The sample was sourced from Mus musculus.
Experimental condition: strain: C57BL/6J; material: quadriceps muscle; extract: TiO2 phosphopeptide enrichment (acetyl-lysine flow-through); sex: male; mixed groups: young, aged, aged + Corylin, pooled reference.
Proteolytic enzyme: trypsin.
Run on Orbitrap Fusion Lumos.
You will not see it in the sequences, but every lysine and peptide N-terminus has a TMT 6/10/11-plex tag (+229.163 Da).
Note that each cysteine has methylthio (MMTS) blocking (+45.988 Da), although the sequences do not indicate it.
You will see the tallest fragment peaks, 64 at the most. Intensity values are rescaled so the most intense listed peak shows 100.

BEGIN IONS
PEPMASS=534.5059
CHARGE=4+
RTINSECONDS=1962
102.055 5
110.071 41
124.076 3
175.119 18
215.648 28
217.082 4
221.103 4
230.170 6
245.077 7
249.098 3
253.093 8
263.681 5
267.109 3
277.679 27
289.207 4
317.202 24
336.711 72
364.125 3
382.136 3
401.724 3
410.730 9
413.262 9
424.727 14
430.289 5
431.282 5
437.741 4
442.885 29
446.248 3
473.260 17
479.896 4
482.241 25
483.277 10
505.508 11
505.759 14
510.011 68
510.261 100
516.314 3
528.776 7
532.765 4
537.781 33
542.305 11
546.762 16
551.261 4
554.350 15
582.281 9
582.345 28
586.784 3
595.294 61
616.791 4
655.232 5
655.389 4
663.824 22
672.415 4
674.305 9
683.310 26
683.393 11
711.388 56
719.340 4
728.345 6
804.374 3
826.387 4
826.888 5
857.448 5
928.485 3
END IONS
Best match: SPS(ph)VEHDEASDLEVRR (medium, 75%) or S(ph)PSVEHDEASDLEVRR (very low, 20%)
The site of the modification is ambiguous.
Protein match: Smoothelin-like protein 2 (Smtnl2, Q8CI12)
Protein's organism: Mus musculus
Precursor neutral mass: 2133.994 Da
Assignments (first sequence):
imm(E): 102.06
imm(H): 110.07
y1: 175.12
y3^2+: 215.65
int. DE-28: 217.08
intact tag: 230.17
int. DE: 245.08
int. EH-18: 249.10
int. HD: 253.09
int. EH: 267.11
a1: 289.21
b1: 317.20
y5^2+: 336.71
int. PS(ph)V: 364.13
int. EHD: 382.14
y3-17: 413.26
b6-98^2+: 424.73
y3: 430.29
y7^2+: 437.74
y11^3+: 442.89
y8^2+: 473.26
b7-98^2+: 482.24
b3-98: 483.28
precursor-98^4+: 510.01
precursor-98^4+ iso1: 510.26
y9-18^2+: 528.78
y9^2+: 537.78
y4-17: 542.31
b8-98^2+: 546.76
b9-98^2+: 582.28
b4-98: 582.35
y10-17^2+: 586.78
y10^2+: 595.29
y5-17: 655.39
y11^2+: 663.82
y5: 672.42
b11-98^2+: 683.31
b5-98: 711.39
y12-18^2+: 719.34
y12^2+: 728.35
b13-98^2+: 804.37
y7-17: 857.45
y8-17: 928.49